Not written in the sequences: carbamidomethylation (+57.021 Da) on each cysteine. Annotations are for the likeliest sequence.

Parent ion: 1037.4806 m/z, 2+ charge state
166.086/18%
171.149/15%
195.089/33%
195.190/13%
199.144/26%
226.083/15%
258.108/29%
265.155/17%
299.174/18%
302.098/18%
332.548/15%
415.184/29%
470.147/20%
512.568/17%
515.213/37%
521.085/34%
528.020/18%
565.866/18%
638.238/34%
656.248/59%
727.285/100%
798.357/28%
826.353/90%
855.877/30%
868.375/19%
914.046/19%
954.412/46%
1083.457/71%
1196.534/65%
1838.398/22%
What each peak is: 166.086 y1; 265.155 y2; 195.089 b2; 470.147 b4; 656.248 b6; 727.285 b7; 826.353 b8; 954.412 b9; 1083.457 b10; 1196.534 b11; 855.877 b16 2+; 638.238 b6-H2O; 798.357 a8; 171.149 internal VV-CO; 199.144 internal VV; 258.108 internal QE; 299.174 internal AVQ; 302.098 internal GDE; 415.184 internal EIGD
Leading candidate: GHCDSVAVQEIGDENVVVF
Match confidence: 99%
Mods: only the fixed ones | Precursor error: -0.3 ppm | Intensity explained: 77% | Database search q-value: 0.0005 | Species: Caenorhabditis elegans | Precursor neutral mass: 2072.947 Da

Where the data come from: Sample origin: Caenorhabditis elegans. The digestion used chymotrypsin.